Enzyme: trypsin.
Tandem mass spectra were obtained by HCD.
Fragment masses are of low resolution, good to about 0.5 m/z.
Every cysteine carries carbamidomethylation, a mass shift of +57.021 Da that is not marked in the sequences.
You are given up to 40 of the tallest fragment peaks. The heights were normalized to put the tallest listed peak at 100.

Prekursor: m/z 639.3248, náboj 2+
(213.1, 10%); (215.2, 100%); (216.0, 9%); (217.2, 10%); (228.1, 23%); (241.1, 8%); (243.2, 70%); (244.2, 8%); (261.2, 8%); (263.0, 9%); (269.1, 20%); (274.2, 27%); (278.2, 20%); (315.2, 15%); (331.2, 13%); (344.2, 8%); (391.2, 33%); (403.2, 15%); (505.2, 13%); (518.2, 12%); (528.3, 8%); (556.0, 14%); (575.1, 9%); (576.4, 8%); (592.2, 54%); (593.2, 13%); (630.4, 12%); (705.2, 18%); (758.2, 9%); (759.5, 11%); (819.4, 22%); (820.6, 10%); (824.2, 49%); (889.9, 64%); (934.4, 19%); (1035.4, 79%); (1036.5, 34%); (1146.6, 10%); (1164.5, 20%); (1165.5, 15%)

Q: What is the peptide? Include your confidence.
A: IETDNISNLMK
Match confidence: confident

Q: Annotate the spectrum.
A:
| m/z | ion |
|---|---|
| 215.2 | a2 |
| 243.2 | b2 |
| 278.2 | y2 |
| 344.2 | b3 |
| 391.2 | y3 |
| 505.2 | y4 |
| 518.2 | y9^2+ |
| 575.1 | y5-17 |
| 592.2 | y5 |
| 593.2 | y5 isotope |
| 630.4 | precursor-18^2+ |
| 705.2 | y6 |
| 819.4 | y7 |
| 820.6 | y7 isotope |
| 934.4 | y8 |
| 1035.4 | y9 |
| 1036.5 | y9 isotope |
| 1146.6 | y10-18 |
| 1164.5 | y10 |
| 1165.5 | y10 isotope |

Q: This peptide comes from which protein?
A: ESX secretion system protein YueB (yueB, O32101), residues 661 to 671.

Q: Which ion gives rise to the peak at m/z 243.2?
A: That peak, m/z 243.2, is b2: the first 2 residues (IE), charge 1+.

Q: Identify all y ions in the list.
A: y2, y3, y4, y5, y6, y7, y8, y9 and y10.

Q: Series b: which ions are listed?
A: b2 and b3.